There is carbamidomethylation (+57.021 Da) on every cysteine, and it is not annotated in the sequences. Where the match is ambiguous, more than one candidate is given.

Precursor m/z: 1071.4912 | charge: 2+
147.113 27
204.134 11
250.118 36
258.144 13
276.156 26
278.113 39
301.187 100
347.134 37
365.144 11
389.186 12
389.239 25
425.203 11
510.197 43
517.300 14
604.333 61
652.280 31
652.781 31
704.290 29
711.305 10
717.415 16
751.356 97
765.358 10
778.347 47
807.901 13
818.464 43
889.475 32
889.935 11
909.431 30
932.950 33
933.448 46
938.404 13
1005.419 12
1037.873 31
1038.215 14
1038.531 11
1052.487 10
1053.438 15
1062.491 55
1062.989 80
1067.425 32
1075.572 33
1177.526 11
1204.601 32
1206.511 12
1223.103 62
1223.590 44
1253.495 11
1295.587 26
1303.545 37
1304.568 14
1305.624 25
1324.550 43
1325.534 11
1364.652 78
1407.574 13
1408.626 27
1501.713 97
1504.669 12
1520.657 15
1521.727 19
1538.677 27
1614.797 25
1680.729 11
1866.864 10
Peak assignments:
y1 147.113
a2 250.118
y2-H2O 258.144
y2 276.156
b2 278.113
b3-H2O 347.134
b3 365.144
y3 389.239
b4-H2O 510.197
y4 517.300
y5 604.333
b11-H2O²⁺ 704.290
y6 717.415
y12²⁺ 751.356
b6 778.347
y13²⁺ 807.901
y7 818.464
y15²⁺ 932.950
y15²⁺ iso1 933.448
parent-H2O²⁺ 1062.491
parent-NH3²⁺ 1062.989
b8 1067.425
y9 1075.572
b9 1253.495
b10 1324.550
y11 1364.652
b11-H2O 1407.574
y12 1501.713
b12-H2O 1520.657
b12 1538.677
y13 1614.797
b15 1866.864
Peptide: NYSYLHCEWATISQLEK
Assignment confidence: 90%
Elemental formula: C96H140N24O30S
Mass error: -9.8 ppm
Share of listed intensity explained: 61%
Backbone bonds with an ion: 14 of 16
Species: Homo sapiens

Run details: Source organism: Homo sapiens. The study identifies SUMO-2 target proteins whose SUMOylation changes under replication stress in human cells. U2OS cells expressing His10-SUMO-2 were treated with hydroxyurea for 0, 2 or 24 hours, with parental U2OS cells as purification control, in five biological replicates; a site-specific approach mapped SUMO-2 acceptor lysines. Conditions of this sample: strain: U2OS; treatment: hydroxyurea; time: 24 h; extract: His10-SUMO-2 conjugate purification (denaturing). Proteins were proteolysed with trypsin. Tandem mass spectra were obtained by HCD.